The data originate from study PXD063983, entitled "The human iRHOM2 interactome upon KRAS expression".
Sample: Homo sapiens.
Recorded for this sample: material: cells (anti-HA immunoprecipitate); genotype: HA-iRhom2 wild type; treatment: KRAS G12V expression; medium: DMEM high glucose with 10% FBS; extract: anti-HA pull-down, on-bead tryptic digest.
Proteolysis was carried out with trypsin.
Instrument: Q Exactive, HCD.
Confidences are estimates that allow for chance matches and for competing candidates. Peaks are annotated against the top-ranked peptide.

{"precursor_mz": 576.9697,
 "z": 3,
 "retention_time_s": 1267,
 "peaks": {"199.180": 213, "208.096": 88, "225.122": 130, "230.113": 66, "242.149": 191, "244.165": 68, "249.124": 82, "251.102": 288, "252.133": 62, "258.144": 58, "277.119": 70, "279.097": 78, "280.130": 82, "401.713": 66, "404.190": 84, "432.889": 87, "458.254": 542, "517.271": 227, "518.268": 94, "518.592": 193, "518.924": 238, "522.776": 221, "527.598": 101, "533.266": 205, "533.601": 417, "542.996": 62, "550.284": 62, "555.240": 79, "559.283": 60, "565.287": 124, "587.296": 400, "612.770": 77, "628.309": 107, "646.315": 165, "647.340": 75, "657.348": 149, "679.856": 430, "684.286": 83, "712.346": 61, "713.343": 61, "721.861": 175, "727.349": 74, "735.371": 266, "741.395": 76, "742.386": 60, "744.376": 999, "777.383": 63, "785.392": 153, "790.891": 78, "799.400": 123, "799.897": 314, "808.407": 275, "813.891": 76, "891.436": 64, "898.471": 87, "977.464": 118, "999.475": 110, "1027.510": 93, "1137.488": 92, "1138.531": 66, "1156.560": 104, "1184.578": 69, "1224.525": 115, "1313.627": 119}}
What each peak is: [(404.190, "y3"), (517.271, "y4"), (646.315, "y5"), (401.713, "y6^2"), (458.254, "y7^2"), (522.776, "y8^2"), (587.296, "y9^2"), (679.856, "y10^2"), (744.376, "y11^2"), (808.407, "y12^2"), (242.149, "b2"), (628.309, "y5-18"), (785.392, "y6-17"), (898.471, "y7-17"), (1027.510, "y8-17"), (1156.560, "y9-17"), (735.371, "y11-18^2"), (799.400, "y12-18^2"), (799.897, "y12-17^2"), (225.122, "b2-17")]
Rank 1: LQEK(cam)EELRELNDR (prob. 90%)
Modified residues: carbamidomethylation on K4
Formula: C71H121N23O27
Calculated mass: 1727.8802 Da
Backbone bonds with an ion: 10 of 12
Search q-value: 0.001
Observed mass: 1727.887 Da